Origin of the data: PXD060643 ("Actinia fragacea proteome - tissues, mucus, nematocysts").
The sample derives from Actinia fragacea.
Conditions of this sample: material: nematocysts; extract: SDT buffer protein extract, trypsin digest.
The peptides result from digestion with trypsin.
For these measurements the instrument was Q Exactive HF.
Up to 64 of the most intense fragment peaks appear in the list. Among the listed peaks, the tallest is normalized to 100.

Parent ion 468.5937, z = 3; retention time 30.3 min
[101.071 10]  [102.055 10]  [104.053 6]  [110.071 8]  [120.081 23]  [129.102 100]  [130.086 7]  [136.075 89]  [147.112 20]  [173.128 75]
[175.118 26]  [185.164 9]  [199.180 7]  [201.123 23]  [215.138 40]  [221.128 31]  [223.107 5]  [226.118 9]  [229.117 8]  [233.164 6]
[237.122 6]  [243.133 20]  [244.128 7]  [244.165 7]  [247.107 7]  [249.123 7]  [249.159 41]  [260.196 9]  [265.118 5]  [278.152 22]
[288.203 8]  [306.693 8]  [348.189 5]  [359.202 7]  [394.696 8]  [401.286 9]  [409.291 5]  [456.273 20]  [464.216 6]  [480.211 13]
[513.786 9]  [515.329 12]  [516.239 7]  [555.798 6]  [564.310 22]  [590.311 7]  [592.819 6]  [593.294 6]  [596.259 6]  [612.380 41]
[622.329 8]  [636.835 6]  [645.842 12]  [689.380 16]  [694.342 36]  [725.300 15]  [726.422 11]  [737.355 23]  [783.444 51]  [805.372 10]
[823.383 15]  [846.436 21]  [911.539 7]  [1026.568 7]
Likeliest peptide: LYTDKGNPNLLR (0.99)
Modifications: none | Chemical formula: C62H102N18O19 | Calculated mass: 1402.7569 Da | Precursor mass error: +1.7 ppm | Intensity explained: 35% | Bonds covered: 11 of 11 | From protein: Methionine--tRNA ligase, cytoplasmic (LOC116307821, A0A6P8J327) | Position in protein: 39-50 | Observed mass: 1402.759 Da | Order not fixed by the main ion series: none
Matched peaks:
175.12  y1
288.20  y2
401.29  y3
515.33  y4
612.38  y5
306.69  y5 2+
726.42  y6
783.44  y7
911.54  y8
456.27  y8 2+
1026.57  y9
513.79  y9 2+
564.31  y10 2+
645.84  y11 2+
555.80  y10-NH3 2+
636.84  y11-H2O 2+
249.16  a2
136.08  Imm-Y